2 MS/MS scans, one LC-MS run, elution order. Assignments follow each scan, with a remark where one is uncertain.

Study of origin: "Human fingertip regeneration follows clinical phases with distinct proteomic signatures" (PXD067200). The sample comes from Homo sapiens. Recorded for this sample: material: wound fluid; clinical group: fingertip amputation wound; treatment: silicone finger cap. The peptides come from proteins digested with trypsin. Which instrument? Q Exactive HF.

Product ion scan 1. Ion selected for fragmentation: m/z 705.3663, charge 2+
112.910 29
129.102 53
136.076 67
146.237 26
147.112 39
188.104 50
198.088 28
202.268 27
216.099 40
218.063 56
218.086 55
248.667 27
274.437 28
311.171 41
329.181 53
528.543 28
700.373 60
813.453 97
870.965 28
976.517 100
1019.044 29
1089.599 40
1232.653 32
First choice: unidentified

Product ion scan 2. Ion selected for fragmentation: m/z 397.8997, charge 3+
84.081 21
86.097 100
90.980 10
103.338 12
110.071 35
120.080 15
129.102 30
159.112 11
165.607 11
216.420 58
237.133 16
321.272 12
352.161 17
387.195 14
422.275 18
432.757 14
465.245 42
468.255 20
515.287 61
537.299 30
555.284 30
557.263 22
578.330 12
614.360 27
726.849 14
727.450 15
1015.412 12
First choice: IDVHLVPDRK - strong
Annotation:
- imm K-NH3, 84.081
- imm L/I, 86.097
- imm H, 110.071
- y1-H2O, 129.102
- internal VH, 237.133
- internal DVH, 352.161
- y7²⁺, 432.757
- b4, 465.245
- internal VPDR, 468.255
- y4, 515.287
- b5, 578.330
- y5, 614.360
- y6, 727.450